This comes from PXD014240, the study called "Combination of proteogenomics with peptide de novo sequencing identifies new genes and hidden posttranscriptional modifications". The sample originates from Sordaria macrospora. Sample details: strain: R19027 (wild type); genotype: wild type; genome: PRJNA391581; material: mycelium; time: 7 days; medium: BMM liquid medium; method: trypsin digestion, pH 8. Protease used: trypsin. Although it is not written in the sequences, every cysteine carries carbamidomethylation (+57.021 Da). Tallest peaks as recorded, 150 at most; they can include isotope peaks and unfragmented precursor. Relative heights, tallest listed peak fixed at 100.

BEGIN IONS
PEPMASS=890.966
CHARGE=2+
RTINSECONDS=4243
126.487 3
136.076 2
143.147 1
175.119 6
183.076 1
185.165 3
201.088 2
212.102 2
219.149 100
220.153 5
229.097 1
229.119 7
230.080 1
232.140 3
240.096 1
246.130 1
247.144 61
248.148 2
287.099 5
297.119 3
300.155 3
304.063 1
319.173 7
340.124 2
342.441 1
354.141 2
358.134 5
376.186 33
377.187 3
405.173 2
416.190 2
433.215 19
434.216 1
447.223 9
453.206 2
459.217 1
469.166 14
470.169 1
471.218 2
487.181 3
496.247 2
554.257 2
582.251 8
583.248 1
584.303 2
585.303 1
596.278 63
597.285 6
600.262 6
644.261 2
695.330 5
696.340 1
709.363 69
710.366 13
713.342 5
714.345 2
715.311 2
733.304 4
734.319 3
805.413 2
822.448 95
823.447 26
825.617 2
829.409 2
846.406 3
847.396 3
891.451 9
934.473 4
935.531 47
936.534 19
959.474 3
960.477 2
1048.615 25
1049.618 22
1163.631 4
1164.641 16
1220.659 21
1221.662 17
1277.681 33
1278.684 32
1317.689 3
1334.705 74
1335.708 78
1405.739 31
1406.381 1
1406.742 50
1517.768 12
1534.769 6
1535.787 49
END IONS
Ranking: {"FVEAGGGDLIIIYNSGR": "99%"}
Modified residues: none
Molecular formula: C80H125N21O25
Calculated mass: 1779.9155 Da
Share of listed intensity explained: 85%
From protein: TIM-barrel domain-containing protein (SMACR_01552, A0A8S9A5B7)
Species: Sordaria macrospora
Order not fixed by the main ion series: F1-V2
Fragment annotation:
ion	m/z
imm. Y	136.08
y1+	175.12
EA-H2O internal	183.08
EA internal	201.09
a2+	219.15
a2+ 13C	220.15
VE internal	229.12
y2+	232.14
b2+	247.14
b2+ 13C	248.15
GGGD internal	287.10
VEA internal	300.16
y3+	319.17
b3+	376.19
b3+ 13C	377.19
y4-NH3+	416.19
y4+	433.22
y4+ 13C	434.22
b4+	447.22
y5+	596.28
y5+ 13C	597.29
y6+	709.36
y6+ 13C	710.37
b8-H2O+	715.31
y7-NH3+	805.41
y7+	822.45
y7+ 13C	823.45
b9+	846.41
y8+	935.53
y8+ 13C	936.53
b10+	959.47
b10+ 13C	960.48
y9+	1048.62
y9+ 13C	1049.62
y10+	1163.63
y11+	1220.66
y11+ 13C	1221.66
y12+	1277.68
y12+ 13C	1278.68
y13-NH3+	1317.69
y13+	1334.71
y13+ 13C	1335.71
y14+	1405.74
y14+ 13C	1406.74
y15-NH3+	1517.77
y15+	1534.77